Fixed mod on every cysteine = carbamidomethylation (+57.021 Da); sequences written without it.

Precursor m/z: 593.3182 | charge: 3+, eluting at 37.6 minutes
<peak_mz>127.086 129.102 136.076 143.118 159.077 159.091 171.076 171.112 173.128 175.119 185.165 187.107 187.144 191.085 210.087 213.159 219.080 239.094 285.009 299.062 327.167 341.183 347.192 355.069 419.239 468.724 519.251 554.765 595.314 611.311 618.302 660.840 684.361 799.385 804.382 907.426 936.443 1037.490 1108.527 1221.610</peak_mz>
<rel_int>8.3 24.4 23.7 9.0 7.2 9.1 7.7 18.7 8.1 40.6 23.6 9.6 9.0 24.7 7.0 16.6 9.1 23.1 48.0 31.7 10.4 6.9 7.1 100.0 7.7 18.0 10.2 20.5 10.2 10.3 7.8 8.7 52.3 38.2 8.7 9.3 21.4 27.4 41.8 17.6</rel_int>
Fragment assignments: [(684.361, "y5"), (1108.527, "y9"), (175.119, "y1"), (799.385, "y6"), (1037.490, "y8"), (185.165, "internal-VI-28"), (936.443, "y7"), (554.765, "y9(2+)"), (171.112, "b2"), (468.724, "y7(2+)"), (1221.610, "y10"), (213.159, "internal-VI"), (611.311, "y10(2+)"), (519.251, "y8(2+)"), (187.107, "internal-SV"), (143.118, "a2"), (660.840, "y11(2+)"), (419.239, "y3"), (159.077, "internal-GT"), (341.183, "b4-18")]
Candidate: LGTSVVIATHDHQLMR
Certainty: confident
Modified residues: none; Chemical formula: C76H128N24O23S; Calculated monoisotopic mass: 1776.9305 Da; Precursor mass error: +1.3 ppm; Explained intensity: 51%; Bond coverage: 10 of 15; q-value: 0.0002; Neutral mass: 1776.933 Da; Order taken from the database: L1-G2, T3-V5, H12-Q13, L14-M15

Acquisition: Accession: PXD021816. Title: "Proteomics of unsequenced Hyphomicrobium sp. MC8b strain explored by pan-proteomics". The sample comes from Hyphomicrobium sp. MC8b. Recorded for this sample: strain: MC8b; material: cells; medium: mineral minimal medium; time: exponential phase; genome: PRJEB40967. For digestion, trypsin was used. The spectra were recorded on Q Exactive HF.